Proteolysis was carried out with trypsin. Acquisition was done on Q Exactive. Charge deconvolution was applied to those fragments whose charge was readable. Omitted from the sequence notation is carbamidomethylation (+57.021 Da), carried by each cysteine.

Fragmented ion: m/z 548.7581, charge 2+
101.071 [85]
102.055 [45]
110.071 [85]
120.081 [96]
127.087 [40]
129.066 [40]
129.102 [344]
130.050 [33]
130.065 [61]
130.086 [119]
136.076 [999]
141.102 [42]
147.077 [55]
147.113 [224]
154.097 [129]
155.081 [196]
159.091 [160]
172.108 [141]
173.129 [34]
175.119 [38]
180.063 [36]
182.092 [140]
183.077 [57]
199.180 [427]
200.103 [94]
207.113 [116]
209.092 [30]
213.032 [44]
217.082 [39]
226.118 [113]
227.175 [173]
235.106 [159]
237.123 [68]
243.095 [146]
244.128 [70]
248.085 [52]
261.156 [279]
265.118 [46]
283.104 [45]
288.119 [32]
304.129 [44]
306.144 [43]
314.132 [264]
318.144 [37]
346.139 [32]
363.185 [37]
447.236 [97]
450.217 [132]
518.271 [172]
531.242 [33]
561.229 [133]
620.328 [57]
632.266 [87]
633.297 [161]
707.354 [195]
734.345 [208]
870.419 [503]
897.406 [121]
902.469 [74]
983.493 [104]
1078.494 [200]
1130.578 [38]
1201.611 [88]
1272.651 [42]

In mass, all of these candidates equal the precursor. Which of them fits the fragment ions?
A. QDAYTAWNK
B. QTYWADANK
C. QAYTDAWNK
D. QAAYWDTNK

C
Matched ions (b and y): 4 for A, 2 for B, 8 for C and 4 for D.

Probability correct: 99%
Ions assigned: {"a(1)": 101.07, "y(1)-H2O": 129.10, "y(1)-NH3": 130.09, "immonium Y": 136.08, "y(1)": 147.11, "immonium W": 159.09, "a(2)": 172.11, "b(2)-H2O": 182.09, "b(2)-NH3": 183.08, "b(2)": 200.10, "AY-CO internal": 207.11, "TD internal": 217.08, "AY internal": 235.11, "YT-CO internal": 237.12, "y(2)-NH3": 244.13, "y(2)": 261.16, "YT internal": 265.12, "TDA internal": 288.12, "b(3)-NH3": 346.14, "y(3)": 447.24, "y(4)": 518.27, "b(5)-H2O": 561.23, "b(6)-H2O": 632.27, "y(5)": 633.30, "y(6)": 734.35, "y(7)": 897.41}